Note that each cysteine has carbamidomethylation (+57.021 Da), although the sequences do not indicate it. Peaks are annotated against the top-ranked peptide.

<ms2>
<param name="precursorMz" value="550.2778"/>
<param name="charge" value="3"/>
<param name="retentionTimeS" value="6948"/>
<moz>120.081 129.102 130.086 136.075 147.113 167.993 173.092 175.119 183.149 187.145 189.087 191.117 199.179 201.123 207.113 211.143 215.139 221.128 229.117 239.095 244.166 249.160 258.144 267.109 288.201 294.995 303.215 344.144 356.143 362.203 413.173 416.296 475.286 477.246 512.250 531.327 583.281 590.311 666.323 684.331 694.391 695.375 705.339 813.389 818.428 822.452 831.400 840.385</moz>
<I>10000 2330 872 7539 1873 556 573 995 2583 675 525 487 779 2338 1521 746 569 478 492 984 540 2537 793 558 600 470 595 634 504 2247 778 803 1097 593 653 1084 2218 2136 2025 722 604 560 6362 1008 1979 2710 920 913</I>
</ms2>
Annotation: 120.081 (imm. F), 129.102 (y1-H2O+), 130.086 (y1-NH3+), 147.113 (y1+), 173.092 (y3-NH3++), 189.087 (b2+), 201.123 (internal-LS), 229.117 (internal-LD), 258.144 (y2-NH3+), 344.144 (internal-LDD), 362.203 (y3+), 413.173 (b4+), 475.286 (y4+), 512.250 (b5+), 583.281 (b6+), 590.311 (y5+), 666.323 (b7-H2O+), 684.331 (b7+), 705.339 (y6+), 813.389 (b8-H2O+), 818.428 (y7+), 831.400 (b8+)
Interpretation: STSHVATFLDDLSQK
P(correct): 99%
Mods: none; Error: +0.7 ppm; Explained intensity: 58%; Backbone bonds with an ion: 11 of 14; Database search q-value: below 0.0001; Protein: Neurolysin, mitochondrial (Nln, Q91YP2); Taxon: Mus musculus; Measured neutral mass: 1647.812 Da

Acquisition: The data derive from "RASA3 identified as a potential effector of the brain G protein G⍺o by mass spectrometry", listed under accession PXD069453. Sample origin: Mus musculus. Whole brain lysate pretreated with GDP or GTPγS; anti-Gαo or control IgG crosslinked-bead IP; short SDS-PAGE gel plug, in-gel trypsin digestion; nanoACQUITY UPLC C18, Q Exactive Plus DDA HCD. Sample details: material: whole brain lysate immunoprecipitate; treatment: control IgG IP; extract: gel plug in-gel tryptic digest. The enzyme used for digestion was trypsin. Recorded on Q Exactive Plus.